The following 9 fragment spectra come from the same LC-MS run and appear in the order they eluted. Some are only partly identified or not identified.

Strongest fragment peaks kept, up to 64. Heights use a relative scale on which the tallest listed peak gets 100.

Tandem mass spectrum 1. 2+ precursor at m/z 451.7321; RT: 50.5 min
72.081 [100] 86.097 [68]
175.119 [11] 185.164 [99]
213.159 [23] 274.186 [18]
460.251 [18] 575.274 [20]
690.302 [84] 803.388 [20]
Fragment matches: immonium V at 72.081, immonium L/I at 86.097, y1 at 175.119, a2 at 185.164, b2 at 213.159, y6 at 690.302
Putative peptide: LVEEAEGR
Reliability: outside chance, 25%
Other possibilities: IVEEAEGR - outside chance, 25%
The I/L forms fit the peaks equally well.
Precursor neutral mass: 901.450 Da

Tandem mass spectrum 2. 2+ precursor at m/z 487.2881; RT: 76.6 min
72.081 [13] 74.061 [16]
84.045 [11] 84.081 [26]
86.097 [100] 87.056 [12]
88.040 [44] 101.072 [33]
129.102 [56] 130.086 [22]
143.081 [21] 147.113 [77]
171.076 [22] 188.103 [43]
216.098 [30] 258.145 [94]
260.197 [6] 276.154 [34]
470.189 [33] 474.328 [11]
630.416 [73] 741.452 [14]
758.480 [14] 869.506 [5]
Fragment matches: immonium V at 72.081, immonium T at 74.061, immonium Q-NH3 at 84.045, immonium K-NH3 at 84.081, immonium L/I at 86.097, a1 at 87.056, immonium Q at 101.072, y1-H2O at 129.102, y1-NH3 at 130.086, y1 at 147.113, a2 at 188.103, b2 at 216.098, int GVT at 258.145, y2 at 260.197, y4 at 474.328, y6 at 630.416, y7-NH3 at 741.452, y7 at 758.480
Putative peptide: NTQGVTLIK
Reliability: probable, 95%
Calculated mass: 972.5604 Da | Organism: Pseudomonas putida | Precursor neutral mass: 972.562 Da | Residues whose order the peaks leave open: N1-T2, G4-V5, T6-L7

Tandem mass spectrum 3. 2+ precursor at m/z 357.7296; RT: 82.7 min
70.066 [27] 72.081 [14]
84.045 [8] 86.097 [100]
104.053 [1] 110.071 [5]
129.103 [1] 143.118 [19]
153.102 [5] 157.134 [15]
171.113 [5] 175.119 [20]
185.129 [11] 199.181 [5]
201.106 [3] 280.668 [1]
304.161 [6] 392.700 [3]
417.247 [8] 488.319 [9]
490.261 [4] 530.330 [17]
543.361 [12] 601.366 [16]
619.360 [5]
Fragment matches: immonium Q-NH3 at 84.045, immonium L/I at 86.097, y1-H2O at 129.103, a2 at 157.134, b2 at 185.129, y4 at 417.247, y5 at 530.330, y6 at 601.366
Putative peptide: LAIAQAK
Reliability: uncertain, 60%
Precursor neutral mass: 713.445 Da

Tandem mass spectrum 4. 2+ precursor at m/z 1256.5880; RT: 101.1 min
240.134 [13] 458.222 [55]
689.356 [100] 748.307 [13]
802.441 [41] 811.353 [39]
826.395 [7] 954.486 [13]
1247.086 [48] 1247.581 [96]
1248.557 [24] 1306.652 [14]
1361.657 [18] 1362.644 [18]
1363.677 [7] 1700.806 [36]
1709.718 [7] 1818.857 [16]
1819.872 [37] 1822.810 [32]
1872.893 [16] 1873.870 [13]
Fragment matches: none made
Putative peptide: unknown
Precursor neutral mass: 2511.161 Da

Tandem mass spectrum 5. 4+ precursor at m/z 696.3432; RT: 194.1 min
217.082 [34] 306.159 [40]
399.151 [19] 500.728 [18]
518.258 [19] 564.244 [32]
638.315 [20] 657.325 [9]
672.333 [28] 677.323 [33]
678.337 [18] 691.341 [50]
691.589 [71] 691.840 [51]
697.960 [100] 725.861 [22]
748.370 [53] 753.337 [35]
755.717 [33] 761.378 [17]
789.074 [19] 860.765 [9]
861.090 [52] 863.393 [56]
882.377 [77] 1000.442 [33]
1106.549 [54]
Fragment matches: y2 at 306.159, y8 2+ at 500.728, y4 at 564.244, y11 2+ at 657.325, y5 at 677.323, p-H2O 4+ at 691.840, y12 2+ at 725.861, y6 at 748.370, y7 at 863.393, y8 at 1000.442
Putative peptide: EASDLSNKEGTLSHTLVHDALEEMR
Reliability: probable, 90%
Calculated mass: 2781.3239 Da | Organism: Pseudomonas putida | Precursor neutral mass: 2781.344 Da | Residues whose order the peaks leave open: E1-S13, T15-V17, M24-R25

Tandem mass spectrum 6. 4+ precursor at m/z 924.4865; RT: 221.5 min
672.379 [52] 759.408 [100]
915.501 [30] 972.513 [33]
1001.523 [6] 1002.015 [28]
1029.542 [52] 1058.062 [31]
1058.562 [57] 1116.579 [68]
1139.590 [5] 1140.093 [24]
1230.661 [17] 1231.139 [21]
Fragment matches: y7 at 672.379, y8 at 759.408, y10 at 915.501, y11 at 972.513, y12 at 1029.542, y13 at 1116.579
Putative peptide: MVVRQPLELTESTEKFDIYVTVSGGGVSGQAGAIR
Reliability: uncertain, 60%
Precursor neutral mass: 3693.917 Da

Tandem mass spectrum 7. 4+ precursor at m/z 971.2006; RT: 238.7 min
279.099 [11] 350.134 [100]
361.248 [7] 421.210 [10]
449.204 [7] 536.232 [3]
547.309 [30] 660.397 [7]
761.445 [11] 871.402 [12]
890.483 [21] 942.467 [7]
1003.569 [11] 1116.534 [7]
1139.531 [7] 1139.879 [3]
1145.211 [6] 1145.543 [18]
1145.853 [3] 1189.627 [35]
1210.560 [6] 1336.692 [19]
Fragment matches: none made
Putative peptide: unassigned
Precursor neutral mass: 3880.773 Da

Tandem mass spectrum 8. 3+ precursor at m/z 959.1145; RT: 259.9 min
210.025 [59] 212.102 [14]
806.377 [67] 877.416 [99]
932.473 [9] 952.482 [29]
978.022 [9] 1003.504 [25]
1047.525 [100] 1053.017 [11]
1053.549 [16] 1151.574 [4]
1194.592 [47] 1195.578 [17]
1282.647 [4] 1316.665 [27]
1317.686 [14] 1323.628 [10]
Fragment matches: none made
Putative peptide: no reliable match
Precursor neutral mass: 2874.322 Da

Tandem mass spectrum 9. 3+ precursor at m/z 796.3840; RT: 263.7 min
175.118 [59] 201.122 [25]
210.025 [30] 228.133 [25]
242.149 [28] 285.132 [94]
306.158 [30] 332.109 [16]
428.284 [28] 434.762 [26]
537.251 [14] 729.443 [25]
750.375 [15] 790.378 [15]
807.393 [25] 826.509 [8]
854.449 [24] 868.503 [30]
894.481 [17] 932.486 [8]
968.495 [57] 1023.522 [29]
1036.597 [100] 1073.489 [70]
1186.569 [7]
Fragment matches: y1 at 175.118, int VQ at 228.133, int QL at 242.149, b2 at 285.132, y2 at 306.158, y9 2+ at 537.251, y6 at 750.375, p-H2O 3+ at 790.378, y7 at 807.393, y9 at 1073.489, y10 at 1186.569
Putative peptide: HFDVQLVGGM[Oxidation]TLHEGMIAEMR
Reliability: probable, 90%
Calculated mass: 2386.1232 Da | Organism: Pseudomonas putida | Precursor neutral mass: 2386.130 Da | Residues whose order the peaks leave open: H1-F2, D3-T11, H13-E14, M16-E19

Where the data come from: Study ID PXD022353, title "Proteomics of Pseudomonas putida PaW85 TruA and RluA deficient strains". Organism(s): Pseudomonas putida KT2440. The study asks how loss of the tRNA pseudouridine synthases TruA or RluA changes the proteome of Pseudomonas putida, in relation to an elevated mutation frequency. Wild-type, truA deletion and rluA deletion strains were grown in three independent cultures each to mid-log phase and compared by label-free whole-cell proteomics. Protease for the digest: trypsin. The instrument was LTQ Orbitrap XL.